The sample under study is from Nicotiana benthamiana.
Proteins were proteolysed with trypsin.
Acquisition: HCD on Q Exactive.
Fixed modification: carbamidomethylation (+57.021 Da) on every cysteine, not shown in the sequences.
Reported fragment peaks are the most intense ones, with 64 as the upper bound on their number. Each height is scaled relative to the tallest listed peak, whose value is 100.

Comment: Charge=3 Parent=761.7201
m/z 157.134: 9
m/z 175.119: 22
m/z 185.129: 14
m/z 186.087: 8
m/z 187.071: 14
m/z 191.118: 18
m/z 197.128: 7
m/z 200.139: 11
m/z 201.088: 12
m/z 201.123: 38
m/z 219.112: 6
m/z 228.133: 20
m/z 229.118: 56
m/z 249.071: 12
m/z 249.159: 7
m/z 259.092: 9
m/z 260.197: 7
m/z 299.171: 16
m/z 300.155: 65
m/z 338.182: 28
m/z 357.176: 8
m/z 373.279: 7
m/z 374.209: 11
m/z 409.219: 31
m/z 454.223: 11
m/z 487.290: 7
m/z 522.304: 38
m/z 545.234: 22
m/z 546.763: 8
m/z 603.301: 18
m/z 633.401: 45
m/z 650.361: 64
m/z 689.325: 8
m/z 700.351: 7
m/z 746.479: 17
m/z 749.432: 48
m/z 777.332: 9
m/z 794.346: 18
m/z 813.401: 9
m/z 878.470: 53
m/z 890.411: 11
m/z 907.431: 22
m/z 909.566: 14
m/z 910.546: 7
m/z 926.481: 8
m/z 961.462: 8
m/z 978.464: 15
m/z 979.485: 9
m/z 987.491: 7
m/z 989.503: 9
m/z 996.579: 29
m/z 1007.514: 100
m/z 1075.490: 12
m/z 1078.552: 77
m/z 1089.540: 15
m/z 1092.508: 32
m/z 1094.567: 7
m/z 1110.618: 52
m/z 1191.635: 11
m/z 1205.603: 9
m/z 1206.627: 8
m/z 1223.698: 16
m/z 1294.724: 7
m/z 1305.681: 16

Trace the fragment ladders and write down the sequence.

The precursor's neutral mass is 2282.138 Da, given m/z 761.7201 and charge 3+.

y series read C-terminus first; origin at water plus a proton (19.018):
y1 175.119: +156.101 = R
y2 338.182: +163.063 = Y
y3 409.219: +71.037 = A
y4 522.304: +113.085 = L/I
y5 650.361: +128.057 = Q
y6 749.432: +99.071 = V
y7 878.470: +129.038 = E
y8 1007.514: +129.044 = E
y9 1078.552: +71.038 = A
y10 1191.635: +113.083 = L/I
y11 1305.681: +114.046 = N
Step from the last y ion to MH+: 977.46 = a gap (residues unknown)

b-ion ladder, read starting at the N-terminus, from a single proton (1.007):
b2 219.112: +218.105 = perhaps A + F (order unknown)
b? 794.346: +575.234 = a gap (residues unknown)
b? 907.431: +113.085 = L/I
b? 978.464: +71.033 = A
b? 1092.508: +114.044 = N
b? 1205.603: +113.095 = L/I

Reading, N- to C-terminus: {218.105}{575.234}LANLAEEVQLAYR (unresolved stretches are given as masses). Any L could be I.

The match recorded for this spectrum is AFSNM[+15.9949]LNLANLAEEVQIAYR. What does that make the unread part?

AF weighs 218.106, for the gap of 218.105.
SNM[+15.9949]LN weighs 575.237, for the gap of 575.234.
Calculated mass 2282.137 Da; observed 2282.138 Da.

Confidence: high, 99%
Annotated peaks: 1007.514 -> y8; 1078.552 -> y9; 650.361 -> y5; 229.118 -> int EV; 878.470 -> y7; 749.432 -> y6; 522.304 -> y4; 201.123 -> int EV-CO; 1092.508 -> b10; 409.219 -> y3; 338.182 -> y2; 175.119 -> y1; 907.431 -> b8; 228.133 -> int LN; 191.118 -> a2; 794.346 -> b7; 1305.681 -> y11; 299.171 -> int NLA; 978.464 -> b9; 185.129 -> int LA; 201.088 -> int AE; 1075.490 -> b10-NH3; 1191.635 -> y10; 200.139 -> int LN-CO; 890.411 -> b8-NH3; 989.503 -> y17^2+; 157.134 -> int LA-CO; 1205.603 -> b11; 259.092 -> int EE; 186.087 -> int AN; 357.176 -> int EVQ; 219.112 -> b2